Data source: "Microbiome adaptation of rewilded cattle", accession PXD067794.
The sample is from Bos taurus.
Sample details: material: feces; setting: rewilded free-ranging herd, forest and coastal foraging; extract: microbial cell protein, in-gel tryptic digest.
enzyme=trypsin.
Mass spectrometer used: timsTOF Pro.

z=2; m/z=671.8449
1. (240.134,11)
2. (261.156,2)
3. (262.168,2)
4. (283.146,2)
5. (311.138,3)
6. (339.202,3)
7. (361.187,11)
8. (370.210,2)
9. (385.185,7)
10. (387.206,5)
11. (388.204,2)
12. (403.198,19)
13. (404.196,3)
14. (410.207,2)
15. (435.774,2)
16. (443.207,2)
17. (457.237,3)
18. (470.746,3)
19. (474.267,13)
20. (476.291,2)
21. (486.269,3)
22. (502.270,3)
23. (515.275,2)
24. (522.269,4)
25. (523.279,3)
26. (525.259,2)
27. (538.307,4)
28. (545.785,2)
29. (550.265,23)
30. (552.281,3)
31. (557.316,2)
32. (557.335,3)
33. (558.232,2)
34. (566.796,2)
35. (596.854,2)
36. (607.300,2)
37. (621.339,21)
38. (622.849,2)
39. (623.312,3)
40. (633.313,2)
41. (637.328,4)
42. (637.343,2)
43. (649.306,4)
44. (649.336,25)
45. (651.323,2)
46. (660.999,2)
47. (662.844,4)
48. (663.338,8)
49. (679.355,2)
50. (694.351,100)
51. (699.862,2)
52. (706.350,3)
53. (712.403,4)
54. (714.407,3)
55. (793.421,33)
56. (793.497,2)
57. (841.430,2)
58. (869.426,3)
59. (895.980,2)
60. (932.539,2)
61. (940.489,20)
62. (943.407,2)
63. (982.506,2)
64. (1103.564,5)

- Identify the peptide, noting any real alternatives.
  (-17.03)-QKYFVGYLGER (99%)

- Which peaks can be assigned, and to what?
  240.134 [b2], 283.146 [internal YF-CO], 311.138 [internal YF], 361.187 [y3], 385.185 [b3-H2O], 388.204 [y7-H2O²⁺], 403.198 [b3], 410.207 [internal YFV], 457.237 [y4-NH3], 470.746 [y8²⁺], 474.267 [y4], 522.269 [a4], 550.265 [b4], 552.281 [y9²⁺], 621.339 [a5], 637.328 [y5], 649.336 [b5], 662.844 [parent-H2O²⁺], 663.338 [parent-NH3²⁺], 694.351 [y6], 706.350 [b6], 793.421 [y7], 841.430 [a7], 869.426 [b7], 940.489 [y8], 982.506 [b8], 1103.564 [y9]

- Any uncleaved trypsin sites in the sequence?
  1, namely after K2.

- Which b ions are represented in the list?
  b2, b3, b4, b5, b6, b7 and b8.